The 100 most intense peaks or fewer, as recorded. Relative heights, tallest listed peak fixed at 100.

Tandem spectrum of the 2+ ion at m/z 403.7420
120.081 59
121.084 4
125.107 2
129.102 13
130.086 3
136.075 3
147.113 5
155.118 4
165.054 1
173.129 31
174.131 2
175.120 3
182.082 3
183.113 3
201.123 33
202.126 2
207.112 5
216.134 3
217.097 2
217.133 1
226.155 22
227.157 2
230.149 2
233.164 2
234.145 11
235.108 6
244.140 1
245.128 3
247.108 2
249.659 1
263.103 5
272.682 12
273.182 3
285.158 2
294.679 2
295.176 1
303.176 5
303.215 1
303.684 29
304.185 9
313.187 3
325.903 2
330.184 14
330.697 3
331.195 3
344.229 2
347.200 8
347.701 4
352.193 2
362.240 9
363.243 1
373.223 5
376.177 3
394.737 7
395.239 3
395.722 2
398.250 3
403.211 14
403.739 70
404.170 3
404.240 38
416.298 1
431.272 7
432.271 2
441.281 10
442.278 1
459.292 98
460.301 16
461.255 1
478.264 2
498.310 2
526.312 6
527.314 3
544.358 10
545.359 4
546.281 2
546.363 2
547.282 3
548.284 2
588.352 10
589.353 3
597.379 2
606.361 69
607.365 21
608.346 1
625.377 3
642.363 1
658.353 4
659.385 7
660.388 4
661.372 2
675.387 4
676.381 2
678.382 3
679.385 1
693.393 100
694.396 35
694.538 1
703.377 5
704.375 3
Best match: LSFPKSK (99%)
Modifications: none
Elemental formula: C38H63N9O10
Monoisotopic mass: 805.4698 Da
Backbone bonds with an ion: 6 of 6
Order not fixed by the main ion series: none
Interpreted peaks:
693.393: y6
459.292: y4
403.739: p^2+
606.361: y5
120.081: imm(F)
404.240: p^2+ isotope
694.396: y6 isotope
201.123: b2
173.129: a2
303.684: y5^2+
226.155: internal PK
607.365: y5 isotope
330.184: b3-H2O
129.102: y1-H2O
234.145: y2
441.281: y4-H2O
588.352: y5-H2O
362.240: y3
304.185: y5^2+ isotope
347.200: y6^2+
394.737: p-H2O^2+
235.108: internal SF
147.113: y1
373.223: internal FPK
207.112: internal SF-CO
121.084: imm(F) isotope
347.701: y6^2+ isotope
675.387: y6-H2O
130.086: y1-NH3
395.239: p-H2O^2+ isotope
183.113: b2-H2O
216.134: y2-H2O
313.187: internal PKS
589.353: y5-H2O isotope
245.128: internal FP
202.126: b2 isotope
294.679: y5-H2O^2+
230.149: y4^2+
217.097: internal SF-H2O
227.157: internal PK isotope
174.131: a2 isotope
344.229: y3-H2O
217.133: internal FP-CO
642.363: b6-H2O
363.243: y3 isotope
295.176: internal PKS-H2O

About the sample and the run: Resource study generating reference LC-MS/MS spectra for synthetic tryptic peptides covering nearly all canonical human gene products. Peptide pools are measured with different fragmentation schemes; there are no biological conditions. Experimental condition: run type: standard. The experiment used HCD for fragmentation. No biological sample was used; the peptides were synthesised.